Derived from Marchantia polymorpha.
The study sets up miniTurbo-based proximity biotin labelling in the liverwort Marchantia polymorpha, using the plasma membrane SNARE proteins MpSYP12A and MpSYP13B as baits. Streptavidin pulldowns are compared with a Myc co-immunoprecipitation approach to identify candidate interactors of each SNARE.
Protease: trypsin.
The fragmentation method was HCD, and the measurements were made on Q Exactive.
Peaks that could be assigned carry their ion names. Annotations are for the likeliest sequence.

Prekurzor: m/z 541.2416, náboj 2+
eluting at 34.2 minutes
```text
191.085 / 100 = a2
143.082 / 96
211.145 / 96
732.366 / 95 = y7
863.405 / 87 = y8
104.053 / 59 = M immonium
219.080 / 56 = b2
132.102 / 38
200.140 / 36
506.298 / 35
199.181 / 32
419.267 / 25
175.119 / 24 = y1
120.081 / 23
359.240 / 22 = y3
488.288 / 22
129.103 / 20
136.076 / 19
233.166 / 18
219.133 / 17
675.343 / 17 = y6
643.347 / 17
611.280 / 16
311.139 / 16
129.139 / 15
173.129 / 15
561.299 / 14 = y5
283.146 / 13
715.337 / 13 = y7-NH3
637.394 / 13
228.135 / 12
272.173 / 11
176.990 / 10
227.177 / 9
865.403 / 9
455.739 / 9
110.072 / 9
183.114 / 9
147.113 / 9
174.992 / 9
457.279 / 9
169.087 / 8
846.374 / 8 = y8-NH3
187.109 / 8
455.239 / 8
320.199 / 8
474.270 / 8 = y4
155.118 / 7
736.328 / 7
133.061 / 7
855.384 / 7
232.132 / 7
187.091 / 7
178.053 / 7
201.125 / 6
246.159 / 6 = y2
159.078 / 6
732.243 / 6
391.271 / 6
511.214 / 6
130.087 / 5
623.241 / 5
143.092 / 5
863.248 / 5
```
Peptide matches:
* SMMGNSDLAR, high, 99%
Chemical formula: C41H72N14O16S2
Backbone bonds with an ion: 8 of 9
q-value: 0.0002
Source protein: Large ribosomal subunit protein uL4 C-terminal domain-containing protein (AXG93_2779s1090, A0A176W4M1)
Location: 284-293